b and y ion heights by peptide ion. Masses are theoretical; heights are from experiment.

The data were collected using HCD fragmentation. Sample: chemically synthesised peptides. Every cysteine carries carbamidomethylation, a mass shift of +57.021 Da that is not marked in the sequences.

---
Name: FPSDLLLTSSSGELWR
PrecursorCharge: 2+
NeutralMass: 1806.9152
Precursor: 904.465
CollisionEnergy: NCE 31
mz: [175.119,245.128,332.160,361.198,447.187,474.282,560.271,603.325,660.346,673.356,747.378,786.440,830.931,834.410,921.442,1022.490,1135.574,1248.658,1361.742,1476.769,1563.801,1660.854]
intensity: [9,9,4,4,22,8,13,2,5,12,9,4,4,17,46,100,95,51,17,10,25,1]
annotation: ["y1","b2","b3","y2","b4","y3","b5","y4","y5","b6","y6","b7","y15++","y7","y8","y9","y10","y11","y12","y13","y14","y15"]

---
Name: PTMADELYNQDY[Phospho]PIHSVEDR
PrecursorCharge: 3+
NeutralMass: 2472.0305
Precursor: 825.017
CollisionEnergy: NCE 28
mz: [175.119,199.108,290.146,330.148,371.678,401.185,419.188,476.746,516.212,598.261,605.289,645.255,655.774,742.348,758.339,776.825,858.357,914.899,952.485,979.420,1036.933,1072.452,1137.972,1188.496,1195.514,1310.541]
intensity: [30,74,36,33,25,26,10,32,39,44,63,24,10,48,28,66,82,40,75,31,69,81,100,51,14,10]
annotation: ["y1","b2","y2","b3","y6++","b4","y3","y8++","b5","y9++","y5","b6","y10++","y6","b7","y12++","y13++","y14++","y8","y15++","y16++","y17++","y18++","y19++","y9","y10"]

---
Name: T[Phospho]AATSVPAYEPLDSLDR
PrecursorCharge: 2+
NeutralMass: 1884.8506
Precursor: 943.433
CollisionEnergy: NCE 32
mz: [175.119,253.058,324.096,425.143,490.262,605.289,638.314,687.849,815.426,944.468,1107.532,1178.569,1275.622,1374.690,1461.722,1562.770]
intensity: [5,3,4,2,10,2,7,1,16,7,4,3,100,5,5,5]
annotation: ["y1","b2","b3","b4","y4","y5","y11++","y12++","y7","y8","y9","y10","y11","y12","y13","y14"]

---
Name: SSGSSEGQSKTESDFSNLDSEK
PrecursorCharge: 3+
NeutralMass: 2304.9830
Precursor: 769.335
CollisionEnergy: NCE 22
mz: [175.071,319.125,478.214,583.252,684.281,705.341,757.816,792.373,793.863,857.892,886.403,939.442,950.924,994.440,1037.956,1054.469,1066.467,1141.501]
intensity: [33,22,11,33,44,22,22,56,33,11,78,33,44,78,33,22,100,44]
annotation: ["b2","b4","y4","b12++","b14++","y6","b15++","y7","y14++","y15++","y16++","y8","y17++","y18++","y19++","y9","y20++","y10"]

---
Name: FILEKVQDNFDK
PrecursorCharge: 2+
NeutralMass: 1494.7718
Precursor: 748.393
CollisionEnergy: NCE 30
mz: [147.113,261.160,262.140,374.244,409.208,497.254,503.286,523.251,561.775,618.317,638.278,730.450,766.337,865.405,973.535,993.500,1087.578,1122.543,1235.627]
intensity: [42,100,22,22,15,17,13,33,10,57,21,15,37,52,11,44,5,40,36]
annotation: ["y1","b2","y2","b3","y3","y8++","b4","y4","y9++","y10++","y5","b6","y6","y7","b8","y8","b9","y9","y10"]

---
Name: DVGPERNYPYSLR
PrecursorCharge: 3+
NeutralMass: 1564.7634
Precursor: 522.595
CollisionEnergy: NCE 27
mz: [175.119,215.103,272.124,318.179,375.235,466.217,534.783,538.298,635.351,647.831,676.341,725.875,768.363,931.427]
intensity: [1,9,1,6,3,1,1,4,14,11,100,4,2,2]
annotation: ["y1","b2","b3","y5++","y3","b8++","y8++","y4","y5","y10++","y11++","y12++","b7","b8"]